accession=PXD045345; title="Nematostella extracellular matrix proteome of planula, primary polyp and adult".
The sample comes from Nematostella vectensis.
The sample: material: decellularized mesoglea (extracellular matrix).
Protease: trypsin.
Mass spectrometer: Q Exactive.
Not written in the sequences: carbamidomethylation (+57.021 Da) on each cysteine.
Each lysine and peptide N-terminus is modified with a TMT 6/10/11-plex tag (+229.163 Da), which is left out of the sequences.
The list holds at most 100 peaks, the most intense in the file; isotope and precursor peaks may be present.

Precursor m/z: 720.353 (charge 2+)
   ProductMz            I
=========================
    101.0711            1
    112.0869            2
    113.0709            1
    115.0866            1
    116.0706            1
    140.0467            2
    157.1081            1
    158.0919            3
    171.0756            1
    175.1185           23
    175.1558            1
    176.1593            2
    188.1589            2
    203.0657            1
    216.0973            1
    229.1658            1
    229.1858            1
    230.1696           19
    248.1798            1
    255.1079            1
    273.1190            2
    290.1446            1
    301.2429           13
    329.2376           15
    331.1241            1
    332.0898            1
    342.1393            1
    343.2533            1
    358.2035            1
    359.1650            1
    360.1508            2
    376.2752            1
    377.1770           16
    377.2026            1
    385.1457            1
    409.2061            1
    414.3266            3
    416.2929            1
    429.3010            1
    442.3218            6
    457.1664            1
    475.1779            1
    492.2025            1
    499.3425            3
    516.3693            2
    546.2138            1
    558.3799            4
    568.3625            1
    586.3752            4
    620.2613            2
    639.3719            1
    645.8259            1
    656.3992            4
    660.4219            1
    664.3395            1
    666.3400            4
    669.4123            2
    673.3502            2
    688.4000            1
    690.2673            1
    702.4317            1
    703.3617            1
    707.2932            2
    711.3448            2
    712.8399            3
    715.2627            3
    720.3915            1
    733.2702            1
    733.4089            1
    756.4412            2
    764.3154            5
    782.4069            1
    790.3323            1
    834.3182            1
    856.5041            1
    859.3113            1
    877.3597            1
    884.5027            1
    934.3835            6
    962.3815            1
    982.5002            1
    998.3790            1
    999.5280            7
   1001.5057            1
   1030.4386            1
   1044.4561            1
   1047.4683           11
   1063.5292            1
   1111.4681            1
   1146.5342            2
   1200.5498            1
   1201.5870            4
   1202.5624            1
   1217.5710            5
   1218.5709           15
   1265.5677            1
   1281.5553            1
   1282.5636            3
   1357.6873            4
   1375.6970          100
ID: VLGSM[Oxidation]SQDSDR
Est. probability: 0.99
Not ruled out: -
Elemental formula: C54[13C]4H99N16[15N]O23S
Calculated monoisotopic mass: 1438.6925 Da
Bond coverage: 10 of 10
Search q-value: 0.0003
Order not shown by the fragments: none
Peak annotations: 101.0711 [imm Q], 112.0869 [imm R-NH3], 157.1081 [y1-H2O+], 158.0919 [y1-NH3+], 175.1185 [y1+], 230.1696 [cleaved tag], 273.1190 [y2-NH3+], 290.1446 [y2+], 301.2429 [a1+], 329.2376 [b1+], 331.1241 [int(SQD)], 359.1650 [y3-H2O+], 360.1508 [y3-NH3+], 377.1770 [y3+], 414.3266 [a2+], 442.3218 [b2+], 475.1779 [y4-NH3+], 492.2025 [y4+], 499.3425 [b3+], 558.3799 [a4+], 568.3625 [b4-H2O+], 586.3752 [b4+], 620.2613 [y5+], 669.4123 [b5-CH4SO+], 690.2673 [y6-NH3+], 707.2932 [y6+], 711.3448 [precursor-H2O++], 733.4089 [b5+], 756.4412 [b6-CH4SO+], 790.3323 [y7-CH4SO+], 877.3597 [y8-CH4SO+], 884.5027 [b7-CH4SO+], 934.3835 [y9-CH4SO+], 998.3790 [y9+], 999.5280 [b8-CH4SO+], 1047.4683 [y10-CH4SO+], 1063.5292 [b8+], 1111.4681 [y10+], 1201.5870 [b10-CH4SO+]